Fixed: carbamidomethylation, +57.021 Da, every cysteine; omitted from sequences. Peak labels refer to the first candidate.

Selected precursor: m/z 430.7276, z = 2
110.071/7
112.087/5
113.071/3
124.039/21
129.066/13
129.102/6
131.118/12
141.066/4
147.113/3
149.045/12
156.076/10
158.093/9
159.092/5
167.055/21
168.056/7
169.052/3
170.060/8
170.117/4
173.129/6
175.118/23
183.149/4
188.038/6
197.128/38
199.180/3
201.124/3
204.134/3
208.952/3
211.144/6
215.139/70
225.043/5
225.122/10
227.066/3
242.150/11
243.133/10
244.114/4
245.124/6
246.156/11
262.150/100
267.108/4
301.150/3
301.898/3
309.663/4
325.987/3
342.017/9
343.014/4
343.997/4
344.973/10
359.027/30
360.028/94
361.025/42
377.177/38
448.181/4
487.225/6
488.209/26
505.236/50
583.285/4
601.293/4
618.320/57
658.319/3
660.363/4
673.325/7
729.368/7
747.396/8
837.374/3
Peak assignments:
- 112.087: immonium R-17
- 158.093: y1-17
- 175.118: y1
- 215.139: a2
- 225.122: b2-18
- 242.150: int(LQ)
- 243.133: b2
- 244.114: y4-18^2
- 245.124: y2-17
- 262.150: y2
- 301.150: y5-17^2
- 309.663: y5^2
- 377.177: y3
- 487.225: y4-18
- 488.209: y4-17
- 505.236: y4
- 601.293: y5-17
- 618.320: y5
Candidates, best first:
1. EILQDSR (98%)
PTMs: none; Precursor mass error: +0.8 ppm; Matched intensity: 48%; Backbone bonds with an ion: 5 of 6; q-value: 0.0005; Residues the ladder does not order: E1-I2

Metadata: Protease for the digest: trypsin. MS/MS on Q Exactive, fragmentation by HCD.